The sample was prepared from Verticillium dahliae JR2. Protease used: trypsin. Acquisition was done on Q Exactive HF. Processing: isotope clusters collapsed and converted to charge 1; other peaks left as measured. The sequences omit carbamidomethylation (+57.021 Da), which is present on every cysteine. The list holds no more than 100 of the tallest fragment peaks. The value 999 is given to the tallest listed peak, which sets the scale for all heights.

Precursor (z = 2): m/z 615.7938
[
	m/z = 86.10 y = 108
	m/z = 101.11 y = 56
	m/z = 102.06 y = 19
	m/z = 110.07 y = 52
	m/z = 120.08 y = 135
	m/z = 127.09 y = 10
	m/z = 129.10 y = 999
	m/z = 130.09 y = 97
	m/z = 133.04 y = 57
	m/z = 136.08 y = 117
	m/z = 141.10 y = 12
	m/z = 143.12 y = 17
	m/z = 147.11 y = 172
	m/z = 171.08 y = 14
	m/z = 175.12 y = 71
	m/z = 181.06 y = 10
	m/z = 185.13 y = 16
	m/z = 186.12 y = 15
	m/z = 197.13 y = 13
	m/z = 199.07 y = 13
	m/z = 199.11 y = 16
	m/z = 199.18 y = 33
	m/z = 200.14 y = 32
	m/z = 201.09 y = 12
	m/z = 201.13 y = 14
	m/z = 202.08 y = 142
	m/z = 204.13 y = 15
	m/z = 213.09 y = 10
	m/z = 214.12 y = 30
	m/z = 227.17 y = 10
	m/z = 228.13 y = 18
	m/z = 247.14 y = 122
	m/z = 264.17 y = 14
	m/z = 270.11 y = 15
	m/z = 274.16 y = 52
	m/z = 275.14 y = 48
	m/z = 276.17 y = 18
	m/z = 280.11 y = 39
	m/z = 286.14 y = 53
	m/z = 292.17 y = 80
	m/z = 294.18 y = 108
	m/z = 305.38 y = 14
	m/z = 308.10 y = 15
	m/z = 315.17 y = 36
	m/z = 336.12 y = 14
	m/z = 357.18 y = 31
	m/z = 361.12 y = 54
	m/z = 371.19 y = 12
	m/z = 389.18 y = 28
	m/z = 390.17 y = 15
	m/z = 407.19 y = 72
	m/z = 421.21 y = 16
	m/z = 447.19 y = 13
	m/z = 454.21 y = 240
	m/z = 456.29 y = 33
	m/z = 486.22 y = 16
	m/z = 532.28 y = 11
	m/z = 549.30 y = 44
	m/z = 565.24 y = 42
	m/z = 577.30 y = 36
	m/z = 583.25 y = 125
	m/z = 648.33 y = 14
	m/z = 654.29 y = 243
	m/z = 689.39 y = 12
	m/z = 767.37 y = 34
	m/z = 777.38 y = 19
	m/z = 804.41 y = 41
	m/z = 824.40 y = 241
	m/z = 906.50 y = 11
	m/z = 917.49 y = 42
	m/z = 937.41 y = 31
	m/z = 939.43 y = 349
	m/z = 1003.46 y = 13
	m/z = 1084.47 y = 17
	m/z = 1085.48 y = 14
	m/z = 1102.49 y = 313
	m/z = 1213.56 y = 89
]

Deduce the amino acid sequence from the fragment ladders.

The precursor ion at m/z 615.7938 carries charge 2+, so its neutral mass is 1229.573 Da.

y ladder, starting at 19.018 for water plus a proton, read from the C-terminus:
y1 147.11: +128.09 = K
y2 294.18: +147.07 = F
y3 454.21: +160.03 = C(+57.02)
y4 583.25: +129.04 = E
y5 654.29: +71.04 = A
y6 767.37: +113.08 = L/I
y7 824.40: +57.03 = G
y8 939.43: +115.03 = D
y9 1102.49: +163.06 = Y
Last y ion to MH+: 128.09 = K

b series (read from the N-terminus; start 1.007, a proton):
b2 292.17: +291.16 = perhaps K + Y (order unknown)
b3 407.19: +115.02 = D
b5 577.30: +170.11 = perhaps A + V, or G + L/I (order unknown)
b6 648.33: +71.03 = A
b7 777.38: +129.05 = E
b8 937.41: +160.03 = C(+57.02)
Between the last b ion and the whole peptide (MH+ - H2O): 275.16 = perhaps F + K (order unknown)

The sequence assigned to this spectrum is KYDGIAECFK, and its computed mass is 1229.575 Da. Telling L from I takes more than these masses.

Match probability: 0.99
Ion assignments: 86.10 -> L/I immonium; 101.11 -> a1; 102.06 -> E immonium; 120.08 -> F immonium; 129.10 -> y1-H2O; 130.09 -> y1-NH3; 133.04 -> C(cam) immonium; 136.08 -> Y immonium; 147.11 -> y1; 185.13 -> int IA; 201.09 -> int AE; 264.17 -> a2; 274.16 -> b2-H2O; 275.14 -> b2-NH3; 276.17 -> y2-H2O; 280.11 -> int CF-CO; 286.14 -> int DGI; 292.17 -> b2; 294.18 -> y2; 308.10 -> int CF; 336.12 -> int YDG; 357.18 -> int DGIA; 361.12 -> int AEC; 371.19 -> int GIAE; 389.18 -> b3-H2O; 390.17 -> b3-NH3; 407.19 -> b3; 454.21 -> y3; 549.30 -> a5; 565.24 -> y4-H2O; 577.30 -> b5; 583.25 -> y4; 648.33 -> b6; 654.29 -> y5; 767.37 -> y6; 777.38 -> b7; 824.40 -> y7; 937.41 -> b8; 939.43 -> y8; 1102.49 -> y9